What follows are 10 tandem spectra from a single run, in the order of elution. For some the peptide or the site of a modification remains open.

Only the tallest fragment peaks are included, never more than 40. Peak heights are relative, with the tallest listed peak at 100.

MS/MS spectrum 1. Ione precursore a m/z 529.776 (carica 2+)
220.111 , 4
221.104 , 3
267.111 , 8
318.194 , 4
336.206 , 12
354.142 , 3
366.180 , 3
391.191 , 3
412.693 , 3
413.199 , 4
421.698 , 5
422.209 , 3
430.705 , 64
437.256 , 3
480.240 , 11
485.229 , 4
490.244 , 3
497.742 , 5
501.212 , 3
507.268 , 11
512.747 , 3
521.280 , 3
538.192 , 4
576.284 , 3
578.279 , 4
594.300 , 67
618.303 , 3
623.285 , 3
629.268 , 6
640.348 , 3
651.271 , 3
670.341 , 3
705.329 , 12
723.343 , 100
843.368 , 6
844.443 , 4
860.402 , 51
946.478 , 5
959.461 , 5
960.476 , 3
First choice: VVHESFQGR
Match confidence: high, 99%
Marked peaks: HE internal 267.111, b3-H2O 318.194, b3 336.206, HES internal 354.142, VHE internal 366.180, y7-H2O 2+ 421.698, y7 2+ 430.705, y8 2+ 480.240, y4-NH3 490.244, HESF internal 501.212, y4 507.268, y5-H2O 576.284, y5 594.300, y6-H2O 705.329, y6 723.343, y7-NH3 843.368, y7 860.402

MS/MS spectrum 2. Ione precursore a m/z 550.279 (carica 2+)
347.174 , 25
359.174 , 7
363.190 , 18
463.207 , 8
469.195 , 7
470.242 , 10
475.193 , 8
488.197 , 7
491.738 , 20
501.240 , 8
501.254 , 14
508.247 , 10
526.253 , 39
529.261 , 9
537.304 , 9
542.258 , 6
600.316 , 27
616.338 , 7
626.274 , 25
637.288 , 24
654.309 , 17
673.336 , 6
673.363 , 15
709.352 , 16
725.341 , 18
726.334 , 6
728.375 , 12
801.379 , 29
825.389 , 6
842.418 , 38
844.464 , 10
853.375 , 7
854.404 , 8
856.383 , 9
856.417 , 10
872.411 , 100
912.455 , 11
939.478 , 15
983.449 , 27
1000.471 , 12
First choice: VQAFQYTDK
Match confidence: high, 99%
Marked peaks: QAF internal 347.174, y3 363.190, y8-H2O 2+ 491.738, y4-H2O 508.247, y4 526.253, y5-NH3 637.288, y5 654.309, y6 801.379, y7-H2O 854.404, y7 872.411, y8-NH3 983.449, y8 1000.471

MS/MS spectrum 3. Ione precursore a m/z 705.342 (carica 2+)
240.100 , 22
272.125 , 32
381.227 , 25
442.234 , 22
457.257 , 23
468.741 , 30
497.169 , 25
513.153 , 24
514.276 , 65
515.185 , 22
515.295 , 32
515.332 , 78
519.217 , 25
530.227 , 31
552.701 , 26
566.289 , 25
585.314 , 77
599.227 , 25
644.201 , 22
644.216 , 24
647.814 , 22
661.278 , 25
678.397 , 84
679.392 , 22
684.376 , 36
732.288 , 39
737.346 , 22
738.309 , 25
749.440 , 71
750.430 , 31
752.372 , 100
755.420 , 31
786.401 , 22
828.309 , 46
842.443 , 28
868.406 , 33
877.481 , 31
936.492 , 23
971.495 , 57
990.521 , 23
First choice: SDSDQQAYLVQR
Match confidence: medium, 80%
Marked peaks: b5-H2O 515.185, y4 515.332, b6-NH3 644.216, y5 678.397, b7 732.288, y6 749.440, y7 877.481

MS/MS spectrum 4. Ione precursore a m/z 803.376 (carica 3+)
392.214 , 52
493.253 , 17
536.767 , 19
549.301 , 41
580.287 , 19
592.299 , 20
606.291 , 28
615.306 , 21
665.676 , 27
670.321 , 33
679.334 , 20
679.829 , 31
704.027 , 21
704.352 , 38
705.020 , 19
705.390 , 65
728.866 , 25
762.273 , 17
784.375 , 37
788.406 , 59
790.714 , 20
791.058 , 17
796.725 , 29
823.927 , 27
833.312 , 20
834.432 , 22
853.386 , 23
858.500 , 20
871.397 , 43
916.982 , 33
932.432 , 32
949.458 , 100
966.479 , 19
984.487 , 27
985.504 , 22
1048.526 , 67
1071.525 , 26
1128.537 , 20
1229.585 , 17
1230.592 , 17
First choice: FC[Trioxidation]DYGKAPGAEEYAQQDVLKK
Match confidence: very low, 35%
Marked peaks: y18 3+ 665.676, b6 762.273, y14 2+ 788.406, y15 2+ 823.927, b7 833.312, y7 858.500

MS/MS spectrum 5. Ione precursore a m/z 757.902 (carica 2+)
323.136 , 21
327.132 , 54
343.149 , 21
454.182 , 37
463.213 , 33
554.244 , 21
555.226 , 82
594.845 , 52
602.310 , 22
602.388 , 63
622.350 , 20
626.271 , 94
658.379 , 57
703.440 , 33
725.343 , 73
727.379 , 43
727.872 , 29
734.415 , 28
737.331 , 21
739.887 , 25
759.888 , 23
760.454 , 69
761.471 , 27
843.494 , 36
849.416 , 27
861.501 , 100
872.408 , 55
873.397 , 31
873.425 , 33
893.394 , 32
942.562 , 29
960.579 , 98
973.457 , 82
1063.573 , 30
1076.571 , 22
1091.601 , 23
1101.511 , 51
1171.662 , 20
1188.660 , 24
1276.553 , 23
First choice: TQN[Ammonia-loss]PMVTGTSVLGVK
Match confidence: low, 45%
Not ruled out: TQ[Ammonia-loss]NPMVTGTSVLGVK - very low, 30%
The site of the modification is ambiguous.
Marked peaks, assuming the first: QN[Ammonia-loss]P internal 323.136, b3 327.132, b5 555.226, y12 2+ 594.845, y6 602.388, y7 703.440, b7-H2O 737.331, y8 760.454, y9-H2O 843.494, y9 861.501, y10-H2O 942.562, y10 960.579, y11 1091.601, y12-NH3 1171.662, y12 1188.660

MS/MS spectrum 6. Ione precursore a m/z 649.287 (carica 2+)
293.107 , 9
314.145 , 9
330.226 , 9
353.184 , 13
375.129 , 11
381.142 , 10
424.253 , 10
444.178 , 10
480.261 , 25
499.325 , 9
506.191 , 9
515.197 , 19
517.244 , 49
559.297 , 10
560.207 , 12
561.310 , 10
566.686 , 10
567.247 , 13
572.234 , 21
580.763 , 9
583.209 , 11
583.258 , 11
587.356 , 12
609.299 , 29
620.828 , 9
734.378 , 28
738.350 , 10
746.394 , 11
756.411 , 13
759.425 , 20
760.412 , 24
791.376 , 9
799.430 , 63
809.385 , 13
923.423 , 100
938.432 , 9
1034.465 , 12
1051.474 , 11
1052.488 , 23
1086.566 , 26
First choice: N[Deamidated]MQNAEEWFK
Match confidence: fairly high, 95%
Not ruled out: NMQNAEEWFK as its M+1 isotope - very low, 5%
Marked peaks, assuming the first: QNA internal 314.145, b3 375.129, y3 480.261, y8-H2O 2+ 517.244, b5 560.207, y9-NH3 2+ 583.258, y4 609.299, y5 738.350, y6-H2O 791.376, y6 809.385, y7 923.423, y8-NH3 1034.465, y8 1051.474

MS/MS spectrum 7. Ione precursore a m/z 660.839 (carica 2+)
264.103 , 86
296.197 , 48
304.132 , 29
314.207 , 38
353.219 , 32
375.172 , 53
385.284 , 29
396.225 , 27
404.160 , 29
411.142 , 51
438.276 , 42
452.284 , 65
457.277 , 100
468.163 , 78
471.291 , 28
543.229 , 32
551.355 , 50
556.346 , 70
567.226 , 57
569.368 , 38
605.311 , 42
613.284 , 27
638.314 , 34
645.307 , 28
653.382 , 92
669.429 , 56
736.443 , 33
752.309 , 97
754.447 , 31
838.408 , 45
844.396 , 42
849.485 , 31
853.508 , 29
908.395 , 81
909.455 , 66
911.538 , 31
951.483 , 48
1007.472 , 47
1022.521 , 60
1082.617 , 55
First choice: ITVVGVGQVGM[Oxidation]AC[Propionamide]
Match confidence: high, 99%
Marked peaks: y2 264.103, b3-H2O 296.197, VGM[Oxidation] internal 304.132, b3 314.207, VGM[Oxidation]A internal 375.172, y4-CH4SO 404.160, y3 411.142, b5-H2O 452.284, y4 468.163, b6-H2O 551.355, y5 567.226, b6 569.368, b8-H2O 736.443, y7 752.309, b8 754.447, y9-CH4SO 844.396, b9 853.508, y9 908.395, y10 1007.472

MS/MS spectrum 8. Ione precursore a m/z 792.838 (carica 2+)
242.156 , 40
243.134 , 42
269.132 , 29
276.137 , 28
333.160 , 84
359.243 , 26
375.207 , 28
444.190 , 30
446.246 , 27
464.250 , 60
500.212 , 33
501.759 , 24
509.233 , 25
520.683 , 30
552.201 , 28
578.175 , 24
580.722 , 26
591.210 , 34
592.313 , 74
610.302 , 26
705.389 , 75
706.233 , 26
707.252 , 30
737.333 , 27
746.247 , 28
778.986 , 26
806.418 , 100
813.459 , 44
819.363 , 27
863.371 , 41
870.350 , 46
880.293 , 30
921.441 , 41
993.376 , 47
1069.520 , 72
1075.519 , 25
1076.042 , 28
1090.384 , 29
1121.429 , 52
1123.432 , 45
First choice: EAESC[Propionamide]DC[Propionamide]LQGFQL
Match confidence: fairly high, 85%
Marked peaks: y2-NH3 243.134, QGF internal 333.160, y4 464.250, b5 591.210, y5 592.313, y6 705.389, b6 706.233, b7 880.293, b8 993.376, b9 1121.429

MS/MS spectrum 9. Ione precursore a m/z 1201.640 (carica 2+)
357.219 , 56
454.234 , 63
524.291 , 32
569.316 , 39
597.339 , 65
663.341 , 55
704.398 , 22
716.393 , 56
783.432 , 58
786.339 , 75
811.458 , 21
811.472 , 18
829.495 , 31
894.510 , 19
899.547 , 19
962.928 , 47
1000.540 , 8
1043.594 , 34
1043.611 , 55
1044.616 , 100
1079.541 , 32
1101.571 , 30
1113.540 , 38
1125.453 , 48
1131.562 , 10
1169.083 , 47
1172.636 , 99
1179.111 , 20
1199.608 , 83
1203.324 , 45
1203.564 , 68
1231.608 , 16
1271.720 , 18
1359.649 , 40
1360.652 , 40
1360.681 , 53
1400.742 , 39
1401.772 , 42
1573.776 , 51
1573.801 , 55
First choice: TLTGK[Glutaryl]TITLEVEPSDTIENVK
Match confidence: very low, 35%
Marked peaks: b6 716.393, b7-H2O 811.458, b9 1043.594, y10-H2O 1113.540, y10 1131.562, b10 1172.636, b11 1271.720, y12 1359.649, y12 13C 1360.652, b12 1400.742, y14 1573.801

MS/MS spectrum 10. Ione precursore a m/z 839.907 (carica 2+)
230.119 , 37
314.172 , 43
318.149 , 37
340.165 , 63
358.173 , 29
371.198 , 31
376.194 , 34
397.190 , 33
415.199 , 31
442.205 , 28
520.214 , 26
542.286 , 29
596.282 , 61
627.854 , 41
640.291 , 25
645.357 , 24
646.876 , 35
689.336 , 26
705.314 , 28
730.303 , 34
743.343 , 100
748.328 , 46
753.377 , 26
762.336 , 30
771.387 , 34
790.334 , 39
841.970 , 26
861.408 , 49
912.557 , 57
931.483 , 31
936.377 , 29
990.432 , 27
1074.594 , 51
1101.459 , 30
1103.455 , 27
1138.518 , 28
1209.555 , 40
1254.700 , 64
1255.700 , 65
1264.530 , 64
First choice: VTTMDAELEFAIQPN
Match confidence: fairly high, 85%
Marked peaks: y3 358.173, b4-H2O 415.199, y5 542.286, b7-H2O 730.303, b7 748.328, b8 861.408, y8 931.483, b9 990.432

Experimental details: The analysed material came from Homo sapiens. Sample conditions: material: cerebral cortex; clinical group: Alzheimer disease; extract: sarkosyl-insoluble fraction. enzyme=trypsin. Instrument: timsTOF Pro.